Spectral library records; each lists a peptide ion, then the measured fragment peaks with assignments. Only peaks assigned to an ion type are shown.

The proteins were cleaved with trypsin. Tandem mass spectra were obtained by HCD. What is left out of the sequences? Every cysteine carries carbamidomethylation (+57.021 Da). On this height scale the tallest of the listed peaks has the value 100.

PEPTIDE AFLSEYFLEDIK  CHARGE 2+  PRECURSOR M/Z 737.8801
183.113 9 <int. LS-18>
191.118 100 <a2>
201.123 48 <int. LS>
219.113 72 <b2>
233.165 27 <int. FL-28>
245.078 11 <int. ED>
260.197 16 <y2>
261.159 11 <int. FL>
358.163 11 <int. LED>
375.225 10 <y3>
380.146 13 <int. SEY>
504.269 17 <y4>
617.352 18 <y5>
764.426 23 <y6>
927.476 25 <y7>
1056.531 16 <y8>
1125.532 9 <y9-18>
1143.556 56 <y9>
1256.634 18 <y10>
Confidence: 0.99

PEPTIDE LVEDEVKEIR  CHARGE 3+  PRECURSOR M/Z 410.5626
158.093 18 <y1-17>
175.120 47 <y1>
185.165 100 <a2>
201.124 35 <int. VE-28>
213.161 20 <b2>
227.066 21 <int. ED-18>
229.119 25 <int. VE>
245.079 18 <int. ED>
288.205 68 <y2>
322.710 18 <y5(2+)>
378.223 32 <y6-18(2+)>
417.249 44 <y3>
444.744 40 <y7(2+)>
500.258 98 <y8-18(2+)>
509.263 54 <y8(2+)>
545.345 70 <y4>
558.796 67 <y9(2+)>
644.415 48 <y5>
773.456 24 <y6>
888.478 56 <y7>
Confidence: 0.99

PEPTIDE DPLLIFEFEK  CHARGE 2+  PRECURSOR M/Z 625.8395
147.113 30 <y1>
183.150 38 <int. PL-28>
185.092 56 <a2>
199.181 24 <int. LL-28>
211.144 20 <int. PL>
213.088 63 <b2>
227.176 20 <int. LL>
233.165 12 <int. IF-28>
249.125 13 <int. FE-28>
258.144 13 <y2-18>
261.159 19 <int. IF>
277.119 38 <int. FE>
308.164 14 <b3-18>
326.173 100 <b3>
390.202 13 <int. IFE>
423.224 43 <y3>
439.257 26 <b4>
503.286 13 <int. LIFE>
552.267 17 <y4>
699.335 66 <y5>
812.420 86 <y6>
925.508 66 <y7>
1038.599 24 <y8>
Confidence: 0.99